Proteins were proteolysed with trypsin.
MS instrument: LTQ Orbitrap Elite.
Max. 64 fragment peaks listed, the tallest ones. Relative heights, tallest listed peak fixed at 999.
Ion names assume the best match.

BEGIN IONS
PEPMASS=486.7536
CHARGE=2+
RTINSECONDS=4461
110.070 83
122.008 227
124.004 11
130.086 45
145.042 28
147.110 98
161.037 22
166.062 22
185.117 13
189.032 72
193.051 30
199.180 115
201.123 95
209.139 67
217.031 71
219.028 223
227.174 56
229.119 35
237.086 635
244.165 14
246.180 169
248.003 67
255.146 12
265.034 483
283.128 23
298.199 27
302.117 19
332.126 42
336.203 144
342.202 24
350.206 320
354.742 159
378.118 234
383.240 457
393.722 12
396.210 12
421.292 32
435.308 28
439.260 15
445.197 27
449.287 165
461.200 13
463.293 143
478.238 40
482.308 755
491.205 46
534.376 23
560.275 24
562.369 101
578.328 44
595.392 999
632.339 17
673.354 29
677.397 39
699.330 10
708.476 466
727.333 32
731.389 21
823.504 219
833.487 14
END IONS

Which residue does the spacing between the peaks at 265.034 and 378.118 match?
Subtraction gives 113.084, which matches the residue mass of leucine or isoleucine (L/I) (113.084).

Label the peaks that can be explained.
Imm-H: 110.070
a1+: 122.008
y1-NH3+: 130.086
internal-II-CO: 199.180
internal-DI-CO: 201.123
internal-II: 227.174
internal-DI: 229.119
y2+: 246.180
b2+: 265.034
y5++: 298.199
internal-VHV: 336.203
internal-DII: 342.202
y6++: 354.742
b3+: 378.118
y3+: 383.240
internal-IVHV: 449.287
p-NH3++: 478.238
y4+: 482.308
y5+: 595.392
a6+: 699.330
y6+: 708.476
b6+: 727.333
y7+: 823.504

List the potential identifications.
#1 C(+45.99)DIIVHVK - 0.99

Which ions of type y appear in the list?
y2, y3, y4, y5, y6 and y7.

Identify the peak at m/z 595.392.
Ion: y5+. m/z: 595.392. Corresponds to the last 5 residues (IVHVK), charge 1+.

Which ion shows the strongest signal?
The identity of the m/z 595.392 peak is y5+: the last 5 residues (IVHVK), charge 1+.